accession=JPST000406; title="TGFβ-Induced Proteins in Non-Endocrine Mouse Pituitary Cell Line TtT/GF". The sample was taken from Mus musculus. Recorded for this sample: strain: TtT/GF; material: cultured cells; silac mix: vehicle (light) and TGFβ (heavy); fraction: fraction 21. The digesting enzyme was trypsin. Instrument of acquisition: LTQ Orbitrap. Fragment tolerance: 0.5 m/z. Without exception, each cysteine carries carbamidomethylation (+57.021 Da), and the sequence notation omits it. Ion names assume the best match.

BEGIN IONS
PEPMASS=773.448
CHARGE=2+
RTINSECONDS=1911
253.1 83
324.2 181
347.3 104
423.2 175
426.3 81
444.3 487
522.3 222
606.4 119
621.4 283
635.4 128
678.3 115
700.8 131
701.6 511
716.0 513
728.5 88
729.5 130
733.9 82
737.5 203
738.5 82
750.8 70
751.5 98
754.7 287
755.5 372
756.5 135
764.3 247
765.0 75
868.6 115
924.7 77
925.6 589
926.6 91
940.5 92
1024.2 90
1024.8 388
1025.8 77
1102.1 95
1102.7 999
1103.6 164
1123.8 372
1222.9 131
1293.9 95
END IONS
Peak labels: 347.3 (y3), 444.3 (y4), 606.4 (y5), 868.6 (y7), 925.6 (y8), 1024.8 (y9), 1123.8 (y10), 1222.9 (y11), 1293.9 (y12), 716.0 (y13++), 253.1 (b2), 324.2 (b3), 423.2 (b4), 522.3 (b5), 621.4 (b6), 678.3 (b7), 940.5 (b9), 1102.7 (b10), 426.3 (y4-H2O), 751.5 (y6-H2O), 926.6 (y8 13C), 1025.8 (y9 13C), 1103.6 (b10 13C)
Proposed sequence: DHAVVVGVYR(+6.02)PPPK(+6.02) - firm, 99%
Mods: a heavy SILAC label on R10 and a heavy SILAC label on K14
Chemical formula: C59[13C]12H112N20O18
Monoisotopic mass: 1544.8866 Da
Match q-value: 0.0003
Neutral mass: 1544.881 Da